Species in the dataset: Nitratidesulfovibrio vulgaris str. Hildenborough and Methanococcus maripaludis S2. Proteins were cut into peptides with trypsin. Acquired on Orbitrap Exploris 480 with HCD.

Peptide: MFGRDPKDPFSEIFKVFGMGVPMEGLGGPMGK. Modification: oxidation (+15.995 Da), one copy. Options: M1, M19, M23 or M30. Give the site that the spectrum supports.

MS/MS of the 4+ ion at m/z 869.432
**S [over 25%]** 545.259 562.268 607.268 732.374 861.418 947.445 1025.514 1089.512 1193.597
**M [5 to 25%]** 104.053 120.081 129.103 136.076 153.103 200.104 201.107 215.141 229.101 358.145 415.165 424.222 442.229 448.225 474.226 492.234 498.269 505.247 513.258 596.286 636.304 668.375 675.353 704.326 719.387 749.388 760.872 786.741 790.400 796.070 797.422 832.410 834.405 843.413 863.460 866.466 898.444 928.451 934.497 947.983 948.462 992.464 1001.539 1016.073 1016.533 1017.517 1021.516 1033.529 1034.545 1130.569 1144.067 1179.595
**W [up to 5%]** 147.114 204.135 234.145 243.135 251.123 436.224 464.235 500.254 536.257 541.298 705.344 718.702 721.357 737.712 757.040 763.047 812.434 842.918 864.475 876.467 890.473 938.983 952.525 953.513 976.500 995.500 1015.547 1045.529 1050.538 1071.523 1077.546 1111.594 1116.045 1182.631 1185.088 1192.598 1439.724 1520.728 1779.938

Site = M30; peptide = MFGRDPKDPFSEIFKVFGMGVPMEGLGGPM[Oxidation]GK. With the modification on M30 there is a fit to y6 at 562.268, y8 at 732.374 and y9 at 861.418; with it on M23 there is not. Supporting ion data: y11²⁺ at 545.259, y11 at 1089.512 and b21²⁺ at 1193.597. Fit: M30, not M19. M30 accounts for y11²⁺ at 545.259, b5 at 607.268 and y11 at 1089.512, which M1 cannot do.

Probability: 0.99
Ions assigned:
y11²⁺: 545.26
y11: 1089.51
b5: 607.27
b21²⁺: 1193.60
y9: 861.42
b8: 947.45
y6: 562.27
y8: 732.37
y20-H2O²⁺: 1025.51
b20²⁺: 1144.07
PM-CO internal: 201.11
y10: 992.46
y11-CH4SO²⁺: 513.26
y1-H2O: 129.10
PM internal: 229.10
PME internal: 358.15
F immonium: 120.08
b16²⁺: 947.98
y9-CH4SO: 797.42
b14²⁺: 834.41
y8-CH4SO: 668.38
b13²⁺: 760.87
y5: 505.25
b10²⁺: 596.29
y7: 675.35
y6-CH4SO: 498.27
b15²⁺: 898.44
EI-CO internal: 215.14
M immonium: 104.05
y24³⁺: 843.41
y4: 448.23
b7: 832.41
b21³⁺: 796.07
b17²⁺: 1021.52
PMEG internal: 415.17
b6: 704.33
b8²⁺: 474.23
b20³⁺: 763.05
EI internal: 243.14
PFSEIF internal: 721.36
y2: 204.14
b13: 1520.73
y1: 147.11
y11-H2O²⁺: 536.26
a2: 251.12
b16-H2O²⁺: 938.98
b21-NH3²⁺: 1185.09